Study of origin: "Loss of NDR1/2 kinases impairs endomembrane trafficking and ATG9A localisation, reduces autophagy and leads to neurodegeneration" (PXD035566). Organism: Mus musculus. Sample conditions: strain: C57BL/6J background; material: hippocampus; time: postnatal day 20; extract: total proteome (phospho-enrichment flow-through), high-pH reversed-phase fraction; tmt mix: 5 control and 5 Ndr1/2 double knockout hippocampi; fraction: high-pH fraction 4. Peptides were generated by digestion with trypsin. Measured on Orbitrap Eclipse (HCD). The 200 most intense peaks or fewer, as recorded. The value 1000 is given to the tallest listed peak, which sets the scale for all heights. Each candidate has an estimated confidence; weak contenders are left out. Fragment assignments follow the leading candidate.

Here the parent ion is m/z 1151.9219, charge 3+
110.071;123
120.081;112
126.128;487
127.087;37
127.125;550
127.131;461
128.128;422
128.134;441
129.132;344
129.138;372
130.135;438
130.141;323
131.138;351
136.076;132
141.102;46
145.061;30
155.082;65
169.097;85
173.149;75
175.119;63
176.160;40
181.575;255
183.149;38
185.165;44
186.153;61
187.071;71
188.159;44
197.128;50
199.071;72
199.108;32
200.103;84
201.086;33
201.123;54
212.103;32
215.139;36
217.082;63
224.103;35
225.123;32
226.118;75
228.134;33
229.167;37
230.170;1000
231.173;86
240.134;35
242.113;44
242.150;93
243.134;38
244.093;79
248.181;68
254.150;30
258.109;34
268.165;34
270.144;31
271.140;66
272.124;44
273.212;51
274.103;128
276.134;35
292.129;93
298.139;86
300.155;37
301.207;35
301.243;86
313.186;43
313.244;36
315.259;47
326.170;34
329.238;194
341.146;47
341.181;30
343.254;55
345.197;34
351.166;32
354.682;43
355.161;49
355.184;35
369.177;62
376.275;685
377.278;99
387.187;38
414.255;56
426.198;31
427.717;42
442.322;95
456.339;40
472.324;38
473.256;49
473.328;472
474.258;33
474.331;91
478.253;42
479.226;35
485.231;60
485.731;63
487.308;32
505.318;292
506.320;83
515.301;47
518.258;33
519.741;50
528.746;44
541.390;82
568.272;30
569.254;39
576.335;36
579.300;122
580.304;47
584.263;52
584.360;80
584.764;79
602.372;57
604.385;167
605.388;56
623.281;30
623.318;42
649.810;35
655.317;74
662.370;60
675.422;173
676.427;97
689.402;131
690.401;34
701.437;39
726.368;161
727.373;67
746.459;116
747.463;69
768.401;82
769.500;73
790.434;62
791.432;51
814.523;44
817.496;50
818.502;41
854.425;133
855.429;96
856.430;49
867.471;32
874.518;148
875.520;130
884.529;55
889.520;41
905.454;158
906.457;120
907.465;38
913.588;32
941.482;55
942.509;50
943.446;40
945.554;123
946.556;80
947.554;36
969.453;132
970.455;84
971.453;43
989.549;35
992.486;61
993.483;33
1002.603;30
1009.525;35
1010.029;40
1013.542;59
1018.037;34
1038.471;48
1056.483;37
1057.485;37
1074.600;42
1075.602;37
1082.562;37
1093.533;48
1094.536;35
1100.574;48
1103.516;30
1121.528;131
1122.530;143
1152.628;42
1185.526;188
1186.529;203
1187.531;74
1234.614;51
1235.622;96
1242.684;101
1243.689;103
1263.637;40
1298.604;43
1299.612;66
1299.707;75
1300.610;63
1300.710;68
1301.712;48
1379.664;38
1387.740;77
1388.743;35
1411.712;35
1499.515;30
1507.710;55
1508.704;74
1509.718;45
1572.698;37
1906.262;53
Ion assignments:
mz,ion
376.275,y1+
505.318,y2+
604.385,y3+
675.422,y4+
746.459,y5+
817.496,y6+
874.518,y7+
945.554,y8+
1074.600,y9+
1242.684,y11+
1299.707,y12+
478.253,b2+
579.300,b3+
726.368,b4+
854.425,b5+
969.453,b6+
1056.483,b7+
1185.526,b8+
1298.604,b9+
487.308,y2-H2O+
414.255,b2-CH4SO+
515.301,b3-CH4SO+
662.370,b4-CH4SO+
905.454,b6-CH4SO+
992.486,b7-CH4SO+
1038.471,b7-H2O+
1121.528,b8-CH4SO+
1234.614,b9-CH4SO+
1507.710,b12-CH4SO+
200.103,int AGA
224.103,int SGP-H2O
226.118,int GPA
242.113,int SGP
242.150,int AAV
258.109,int EAG
271.140,int QAA
272.124,int AEA
274.103,int SGE
298.139,int PAE
300.155,int GEL
313.186,int LQA
355.161,int GPAE
369.177,int PAEA
387.187,int ELSG
426.198,int PAEAG
120.081,imm F
230.170,tag ion
126.128,reporter
127.125,reporter
127.131,reporter
128.128,reporter
128.134,reporter
129.132,reporter
129.138,reporter
130.135,reporter
130.141,reporter
131.138,reporter
231.173,tag ion isotope
377.278,y1+ isotope
506.320,y2+ isotope
580.304,b3+ isotope
605.388,y3+ isotope
676.427,y4+ isotope
727.373,b4+ isotope
747.463,y5+ isotope
818.502,y6+ isotope
855.429,b5+ isotope
856.430,b5+ 2nd isotope
875.520,y7+ isotope
906.457,b6-CH4SO+ isotope
907.465,b6-CH4SO+ 2nd isotope
946.556,y8+ isotope
947.554,y8+ 2nd isotope
970.455,b6+ isotope
971.453,b6+ 2nd isotope
993.483,b7-CH4SO+ isotope
1057.485,b7+ isotope
1075.602,y9+ isotope
1122.530,b8-CH4SO+ isotope
1186.529,b8+ isotope
1187.531,b8+ 2nd isotope
1243.689,y11+ isotope
1299.612,b9+ isotope
1300.610,b9+ 2nd isotope
1300.710,y12+ isotope
1301.712,y12+ 2nd isotope
1508.704,b12-CH4SO+ isotope
1509.718,b12-CH4SO+ 2nd isotope
Proposed sequence: (+229.16)-M(+15.99)TTFQDSELSGELQAALSGPAEAGAAAVEK(+229.16)
Confidence: high
Competing matches: none
Elemental formula: C142[13C]8H243N35[15N]2O53S | Monoisotopic mass: 3452.7387 Da | Protein match: Caskin-1 (Caskin1, Q6P9K8) | Residues: 653-682 | Organism: Mus musculus | Order not fixed by the main ion series: M1-T2, S10-S18, P20-A21